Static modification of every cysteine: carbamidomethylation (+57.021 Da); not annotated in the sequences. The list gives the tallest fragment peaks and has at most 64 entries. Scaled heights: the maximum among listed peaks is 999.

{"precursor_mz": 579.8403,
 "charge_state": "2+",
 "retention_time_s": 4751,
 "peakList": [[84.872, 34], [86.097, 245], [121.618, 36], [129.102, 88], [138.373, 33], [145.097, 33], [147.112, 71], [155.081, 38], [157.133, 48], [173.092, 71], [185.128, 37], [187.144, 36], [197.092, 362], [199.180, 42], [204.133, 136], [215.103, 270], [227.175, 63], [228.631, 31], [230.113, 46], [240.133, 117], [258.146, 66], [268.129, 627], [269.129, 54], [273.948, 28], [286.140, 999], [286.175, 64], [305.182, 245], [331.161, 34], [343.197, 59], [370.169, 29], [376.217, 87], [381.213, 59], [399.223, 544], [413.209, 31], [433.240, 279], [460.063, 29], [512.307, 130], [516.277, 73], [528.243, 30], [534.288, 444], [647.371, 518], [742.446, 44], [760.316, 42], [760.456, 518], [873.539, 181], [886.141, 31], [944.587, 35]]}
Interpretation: (+42.01)-ATALLITGATGK
Estimated confidence: 99%
Elemental formula: C51H91N13O17; Theoretical neutral mass: 1157.6656 Da; Error: +0.4 ppm; Share of listed intensity explained: 92%; Cleavages seen: 10 of 11; Taxon: Aspergillus brasiliensis; Precursor neutral mass: 1157.666 Da; Order not fixed by the main ion series: A1-T2
Matched peaks: 86.097: imm L/I | 129.102: y1-H2O | 145.097: internal-TA-CO | 147.112: y1 | 155.081: internal-TA-H2O | 157.133: internal-AL-CO | 173.092: internal-TA | 185.128: internal-AL | 197.092: b2-H2O | 199.180: internal-LL-CO | 204.133: y2 | 215.103: b2 | 227.175: internal-LL | 230.113: internal-TGA | 258.146: a3 | 268.129: b3-H2O | 286.140: b3 | 286.175: internal-TAL | 305.182: y3 | 331.161: internal-TGAT | 343.197: internal-ITGA | 376.217: y4 | 381.213: b4-H2O | 399.223: b4 | 433.240: y5 | 512.307: b5 | 516.277: y6-H2O | 534.288: y6 | 647.371: y7 | 742.446: y8-H2O | 760.456: y8 | 873.539: y9

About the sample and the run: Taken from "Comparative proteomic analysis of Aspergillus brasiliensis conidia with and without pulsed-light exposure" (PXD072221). The sample analysed here came from Aspergillus brasiliensis CBS 101740. The sample: strain: CBS 101740; material: conidia; treatment: pulsed light; dose: 1.24 J/cm2. The protein sample was treated with trypsin for digestion. The spectra were recorded on Q Exactive HF.